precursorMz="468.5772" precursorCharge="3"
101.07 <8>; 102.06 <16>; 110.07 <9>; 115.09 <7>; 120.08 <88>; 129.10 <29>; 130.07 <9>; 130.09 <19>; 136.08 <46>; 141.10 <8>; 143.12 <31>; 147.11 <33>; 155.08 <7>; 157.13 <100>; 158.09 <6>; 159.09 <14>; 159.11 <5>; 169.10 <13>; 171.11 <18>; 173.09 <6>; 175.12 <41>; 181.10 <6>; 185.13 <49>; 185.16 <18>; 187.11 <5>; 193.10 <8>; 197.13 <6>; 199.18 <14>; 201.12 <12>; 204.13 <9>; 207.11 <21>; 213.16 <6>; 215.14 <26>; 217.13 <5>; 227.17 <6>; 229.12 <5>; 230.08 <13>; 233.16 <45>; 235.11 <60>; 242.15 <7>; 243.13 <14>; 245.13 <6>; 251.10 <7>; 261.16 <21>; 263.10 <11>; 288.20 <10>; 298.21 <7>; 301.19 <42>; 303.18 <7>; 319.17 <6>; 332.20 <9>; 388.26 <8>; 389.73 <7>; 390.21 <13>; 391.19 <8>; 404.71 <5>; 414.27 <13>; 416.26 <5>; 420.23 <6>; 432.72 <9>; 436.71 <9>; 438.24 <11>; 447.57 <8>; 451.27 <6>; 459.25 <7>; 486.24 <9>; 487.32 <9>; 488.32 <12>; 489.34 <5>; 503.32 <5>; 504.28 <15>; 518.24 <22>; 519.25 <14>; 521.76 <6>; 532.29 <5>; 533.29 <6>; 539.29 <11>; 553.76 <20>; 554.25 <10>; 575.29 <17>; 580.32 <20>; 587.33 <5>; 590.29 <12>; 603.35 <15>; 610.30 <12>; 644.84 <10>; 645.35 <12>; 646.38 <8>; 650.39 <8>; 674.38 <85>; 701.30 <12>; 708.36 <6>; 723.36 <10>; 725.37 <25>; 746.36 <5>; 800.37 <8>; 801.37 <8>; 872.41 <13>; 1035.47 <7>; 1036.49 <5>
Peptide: ALLAYM(ox)WTHPGK - 0.99
Mods: oxidation on M6
Formula: C66H98N16O16S
Calculated mass: 1402.7067 Da
Share of listed intensity explained: 33%
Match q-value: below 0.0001
Order taken from the database: A1-L2
Assigned peaks: 110.07 = imm(H), 129.10 = y1-H2O, 130.09 = y1-NH3, 136.08 = imm(Y), 147.11 = y1, 157.13 = a2, 159.09 = imm(W), 185.13 = b2, 187.11 = y2-NH3, 204.13 = y2, 298.21 = b3, 301.19 = y3, 404.71 = y7-CH4SO^2, 436.71 = y7^2, 438.24 = y4, 486.24 = y8-CH4SO^2, 518.24 = y8^2, 521.76 = y9-CH4SO^2, 539.29 = y5, 553.76 = y9^2, 610.30 = y10^2, 725.37 = y6, 872.41 = y7, 1035.47 = y8

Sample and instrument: Sample conditions: organism: Synechococcus; treatment: cyanophage infection. Proteolytic enzyme: trypsin. Run on Q Exactive, fragmented with HCD.